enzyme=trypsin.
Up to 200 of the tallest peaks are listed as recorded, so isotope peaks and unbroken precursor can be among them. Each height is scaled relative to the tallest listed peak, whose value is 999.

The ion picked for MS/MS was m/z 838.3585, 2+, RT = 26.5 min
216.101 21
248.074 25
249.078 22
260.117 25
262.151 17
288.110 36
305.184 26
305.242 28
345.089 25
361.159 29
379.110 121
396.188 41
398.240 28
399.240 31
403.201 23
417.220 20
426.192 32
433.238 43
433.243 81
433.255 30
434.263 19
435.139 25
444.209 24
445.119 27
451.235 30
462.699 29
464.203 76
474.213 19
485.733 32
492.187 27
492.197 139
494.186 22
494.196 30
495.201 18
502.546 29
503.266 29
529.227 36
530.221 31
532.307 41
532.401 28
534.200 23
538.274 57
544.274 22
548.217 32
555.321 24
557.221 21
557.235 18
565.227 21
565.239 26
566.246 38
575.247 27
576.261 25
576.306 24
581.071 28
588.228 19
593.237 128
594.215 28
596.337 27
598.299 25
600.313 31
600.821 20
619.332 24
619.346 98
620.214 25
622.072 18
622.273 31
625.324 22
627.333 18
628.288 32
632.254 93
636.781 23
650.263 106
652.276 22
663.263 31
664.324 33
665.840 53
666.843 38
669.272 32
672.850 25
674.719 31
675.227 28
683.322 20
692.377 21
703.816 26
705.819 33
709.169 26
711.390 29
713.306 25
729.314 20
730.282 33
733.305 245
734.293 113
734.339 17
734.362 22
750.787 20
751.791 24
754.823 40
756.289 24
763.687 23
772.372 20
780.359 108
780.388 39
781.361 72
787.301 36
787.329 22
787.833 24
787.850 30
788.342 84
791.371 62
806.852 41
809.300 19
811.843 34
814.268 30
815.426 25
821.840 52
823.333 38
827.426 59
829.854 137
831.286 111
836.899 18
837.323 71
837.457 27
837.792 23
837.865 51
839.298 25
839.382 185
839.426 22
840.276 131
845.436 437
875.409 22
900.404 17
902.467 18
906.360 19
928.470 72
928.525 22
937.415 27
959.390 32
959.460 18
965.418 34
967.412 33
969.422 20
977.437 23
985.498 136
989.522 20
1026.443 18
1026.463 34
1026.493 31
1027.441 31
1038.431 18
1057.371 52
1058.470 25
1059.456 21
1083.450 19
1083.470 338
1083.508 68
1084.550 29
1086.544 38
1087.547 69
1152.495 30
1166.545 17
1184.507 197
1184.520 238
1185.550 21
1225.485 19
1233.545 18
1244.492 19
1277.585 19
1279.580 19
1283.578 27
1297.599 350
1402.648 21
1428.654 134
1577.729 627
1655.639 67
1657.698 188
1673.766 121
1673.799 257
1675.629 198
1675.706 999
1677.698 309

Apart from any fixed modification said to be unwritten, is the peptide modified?
Yes, it bears carbamidomethylation on C2 and phosphorylation on T7.

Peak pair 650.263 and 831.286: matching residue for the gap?
Gap of 181.023 observed, consistent with residue mass 181.014 for threonine (T) with phosphorylation.

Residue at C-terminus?
K (lysine).

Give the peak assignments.
248.07 (b2); 305.18 (y3); 379.11 (b3); 403.20 (int(MLTG)); 433.24 (y4); 444.21 (int(ESVQ)); 464.20 (a4); 492.20 (b4); 532.31 (y5); 593.24 (b5); 600.31 (y12-H3PO4 2+); 619.35 (y6); 622.27 (a6); 632.25 (b6-H2O); 650.26 (b6); 665.84 (y13-H3PO4 2+); 705.82 (y13-H2O 2+); 733.31 (b7-H3PO4); 827.43 (y8-H2O); 829.85 (p-NH3 2+); 831.29 (b7); 845.44 (y8); 928.47 (y9-H3PO4); 959.39 (b9-H3PO4); 985.50 (y10-H3PO4); 1026.46 (y9); 1057.37 (b9); 1083.47 (y10); 1086.54 (y11-H3PO4); 1184.52 (y11); 1225.49 (b11-H2O); 1279.58 (y12-H2O); 1297.60 (y12); 1428.65 (y13); 1675.71 (p)

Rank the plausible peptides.
1. SC[Carbamidomethyl]MLTGT[Phospho]PESVQSAK	firm